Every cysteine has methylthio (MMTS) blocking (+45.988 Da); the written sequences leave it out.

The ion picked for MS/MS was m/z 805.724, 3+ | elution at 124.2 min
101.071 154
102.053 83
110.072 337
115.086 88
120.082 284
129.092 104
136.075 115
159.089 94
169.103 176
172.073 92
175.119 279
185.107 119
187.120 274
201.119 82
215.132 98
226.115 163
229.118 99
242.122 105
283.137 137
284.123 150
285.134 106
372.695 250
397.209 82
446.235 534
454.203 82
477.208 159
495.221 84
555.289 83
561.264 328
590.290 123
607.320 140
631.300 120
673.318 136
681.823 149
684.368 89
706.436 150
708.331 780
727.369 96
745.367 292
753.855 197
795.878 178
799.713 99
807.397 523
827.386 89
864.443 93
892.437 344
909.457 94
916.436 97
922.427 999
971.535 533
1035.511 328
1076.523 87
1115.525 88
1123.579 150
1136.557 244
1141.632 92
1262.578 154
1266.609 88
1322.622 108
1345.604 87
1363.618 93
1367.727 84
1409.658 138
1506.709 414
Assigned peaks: [(175.119, "y(1) +R"), (446.235, "y(4) +AAE"), (561.264, "y(5) +D"), (708.331, "y(6) +F"), (807.397, "y(7) +V"), (922.427, "y(8) +D"), (1035.511, "y(9) +L"), (1136.557, "y(10) +T"), (1322.622, "y(12) +GE"), (1409.658, "y(13) +S"), (1506.709, "y(14) +P"), (753.855, "y(14)++"), (827.386, "y(15)++ +F"), (283.137, "b(3) +QGP"), (909.457, "b(8)"), (495.221, "b(5)-NH3"), (607.320, "b(6)-H2O"), (745.367, "b(7)-NH3"), (372.695, "b(7)-H2O++"), (892.437, "b(8)-NH3"), (1076.523, "b(10)-NH3"), (1262.578, "b(12)-NH3"), (631.300, "b(12)-H2O++"), (1363.618, "b(13)-NH3"), (681.823, "b(13)-H2O++"), (795.878, "b(15)-H2O++"), (101.071, "a(1)"), (799.713, "p-H2O+++"), (229.118, "int. LD"), (285.134, "int. HF"), (110.072, "imm. H"), (120.082, "imm. F")]
Candidate: QGPQTIHFPSGETLDVFDAAER (firm)
Modified residues: none | Molecular formula: C106H159N29O36 | Intensity explained: 67% | Backbone bonds with an ion: 13 of 21 | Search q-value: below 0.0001 | From protein: Cytoplasmic aconitate hydratase (ACO1, Q90875) | Location: 737-758 | Order not shown by the fragments: Q1-P3, Q4-H7, G11-E12, A19-E21

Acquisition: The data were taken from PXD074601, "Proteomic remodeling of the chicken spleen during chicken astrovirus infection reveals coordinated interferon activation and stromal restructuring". The sample was taken from Gallus gallus. Recorded for this sample: strain: specific-pathogen-free White Leghorn; material: spleen; time: 4 days post-infection. Proteins were subjected to digestion with trypsin. Spectra from Q Exactive.